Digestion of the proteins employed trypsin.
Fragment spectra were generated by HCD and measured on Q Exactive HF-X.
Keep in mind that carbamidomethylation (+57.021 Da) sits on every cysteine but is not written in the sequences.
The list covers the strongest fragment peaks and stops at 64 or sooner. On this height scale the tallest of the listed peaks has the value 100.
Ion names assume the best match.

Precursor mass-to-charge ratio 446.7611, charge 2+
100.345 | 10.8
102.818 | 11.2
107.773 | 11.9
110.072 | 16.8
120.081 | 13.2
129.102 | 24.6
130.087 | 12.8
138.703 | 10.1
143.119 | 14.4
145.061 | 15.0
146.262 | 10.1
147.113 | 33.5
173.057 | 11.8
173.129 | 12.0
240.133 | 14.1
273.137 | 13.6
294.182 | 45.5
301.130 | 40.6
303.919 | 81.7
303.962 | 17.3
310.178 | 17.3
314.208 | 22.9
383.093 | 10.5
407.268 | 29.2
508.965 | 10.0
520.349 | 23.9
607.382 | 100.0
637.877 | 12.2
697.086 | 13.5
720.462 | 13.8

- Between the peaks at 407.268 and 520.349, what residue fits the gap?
  Observed 113.081, residue mass 113.084, matched to leucine or isoleucine (L/I).

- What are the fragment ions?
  {"120.081": "imm. F", "129.102": "y1-H2O", "130.087": "y1-NH3", "145.061": "a2", "147.113": "y1", "173.057": "b2", "294.182": "y2", "314.208": "int LSL", "407.268": "y3", "520.349": "y4", "607.382": "y5", "720.462": "y6"}

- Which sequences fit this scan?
  * DGLSLLFK, 99%

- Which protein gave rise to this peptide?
  Dopamine beta-hydroxylase (Dbh, Q64237), residues 145 to 152.

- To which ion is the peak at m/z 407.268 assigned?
  The signal at m/z 407.268 corresponds to y3, namely the last 3 residues (LFK), charge 1+.

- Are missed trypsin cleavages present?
  None present.